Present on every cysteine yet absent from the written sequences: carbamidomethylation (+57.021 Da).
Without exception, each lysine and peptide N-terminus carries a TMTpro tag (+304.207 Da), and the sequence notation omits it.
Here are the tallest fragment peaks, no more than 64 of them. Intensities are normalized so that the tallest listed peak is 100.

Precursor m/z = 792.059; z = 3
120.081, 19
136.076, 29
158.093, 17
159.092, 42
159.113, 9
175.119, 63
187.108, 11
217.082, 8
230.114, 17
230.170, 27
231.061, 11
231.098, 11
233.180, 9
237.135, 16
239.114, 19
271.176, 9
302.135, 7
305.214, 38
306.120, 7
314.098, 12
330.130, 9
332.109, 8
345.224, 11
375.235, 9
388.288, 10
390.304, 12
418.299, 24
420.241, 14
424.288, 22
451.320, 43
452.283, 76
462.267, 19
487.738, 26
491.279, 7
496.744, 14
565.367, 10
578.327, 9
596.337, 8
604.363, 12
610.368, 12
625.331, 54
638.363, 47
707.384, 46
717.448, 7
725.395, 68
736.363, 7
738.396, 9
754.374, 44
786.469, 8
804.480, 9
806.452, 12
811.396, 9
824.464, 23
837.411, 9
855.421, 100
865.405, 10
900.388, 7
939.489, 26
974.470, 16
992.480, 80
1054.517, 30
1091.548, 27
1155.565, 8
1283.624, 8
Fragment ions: y7 at 855.421, y8 at 992.480, b1 at 452.283, b3 at 725.395, y1 at 175.119, y5 at 625.331, b2 at 638.363, b3-H2O at 707.384, y6 at 754.374, immonium W at 159.092, whole tag at 305.214, b6 at 1054.517, immonium Y at 136.076, y9 at 1091.548, y8-H2O++ at 487.738, b5 at 939.489, b4 at 824.464, a1 at 424.288, immonium F at 120.081, y4 at 462.267, int(HT) at 239.114, y1-NH3 at 158.093, int(TQ) at 230.114, y8-H2O at 974.470, int(VH) at 237.135, y8++ at 496.744, int(DDT-H2O) at 314.098, b4-H2O at 806.452, a2 at 610.368, int(DD) at 231.061, int(SV) at 187.108, int(TE) at 231.098, y7-H2O at 837.411, y3 at 375.235, int(VDD) at 330.130, y2-NH3 at 271.176, int(SV-CO) at 159.113, int(DT) at 217.082, int(DDT) at 332.109, b7 at 1155.565, b8 at 1283.624, y6-H2O at 736.363, int(SVD) at 302.135
Sequences that fit:
  FWSVDDTQVHTEYSSLR	firm
Formula: C100[13C]7H157N25[15N]2O34; Intensity explained: 81%; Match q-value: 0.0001; Protein match: 4-hydroxyphenylpyruvate dioxygenase (Hpd, P32755); Position in protein: 209-225; Protein's organism: Rattus norvegicus

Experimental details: Sampled organism(s): Rattus norvegicus. Experimental condition: strain: Wistar (RjHan:WI), male; material: liver; fraction: 2. Cleavage enzyme: trypsin. Recorded with HCD fragmentation (instrument: Q Exactive HF).